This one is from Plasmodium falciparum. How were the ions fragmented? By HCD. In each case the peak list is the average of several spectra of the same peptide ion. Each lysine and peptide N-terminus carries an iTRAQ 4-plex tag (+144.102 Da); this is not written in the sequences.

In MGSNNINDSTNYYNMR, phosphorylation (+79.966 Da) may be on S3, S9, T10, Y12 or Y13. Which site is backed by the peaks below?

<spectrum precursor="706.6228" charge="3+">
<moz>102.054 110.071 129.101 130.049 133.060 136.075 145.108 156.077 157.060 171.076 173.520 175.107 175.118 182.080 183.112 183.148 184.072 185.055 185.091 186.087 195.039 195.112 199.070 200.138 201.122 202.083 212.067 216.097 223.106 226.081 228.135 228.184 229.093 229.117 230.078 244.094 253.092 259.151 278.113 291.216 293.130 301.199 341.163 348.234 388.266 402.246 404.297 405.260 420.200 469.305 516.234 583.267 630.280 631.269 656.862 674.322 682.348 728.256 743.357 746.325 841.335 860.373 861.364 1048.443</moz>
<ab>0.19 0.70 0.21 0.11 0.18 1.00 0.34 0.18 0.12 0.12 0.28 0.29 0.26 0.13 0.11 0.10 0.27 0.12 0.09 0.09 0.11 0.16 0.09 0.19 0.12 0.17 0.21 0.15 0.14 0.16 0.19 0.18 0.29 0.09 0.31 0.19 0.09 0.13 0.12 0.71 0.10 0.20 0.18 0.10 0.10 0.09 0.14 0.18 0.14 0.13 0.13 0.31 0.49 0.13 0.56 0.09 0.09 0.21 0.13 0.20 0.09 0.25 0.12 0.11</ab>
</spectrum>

The modification lies on S3, hence MGS(+79.97)NNINDSTNYYNMR. A fit to b5 at 728.256 and y8 at 1048.443 is obtained with S3 and not with S9. What is seen for b5 at 728.256 and y8 at 1048.443 fits S3 and does not fit T10. Checked against b5 at 728.256, y5 at 746.325 and y6 at 860.373: S3 fits, no fit for Y12.

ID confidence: 99%
Fragment matches:
imm(Y) 136.08
b5-H3PO4 630.28
whole tag 145.11
y4 583.27
y1 175.12
y6 860.37
b5 728.26
y5 746.33
y3 420.20
b4-H3PO4 516.23
b6-H3PO4 743.36
y6 M+1 861.36
y8 1048.44
b6 841.34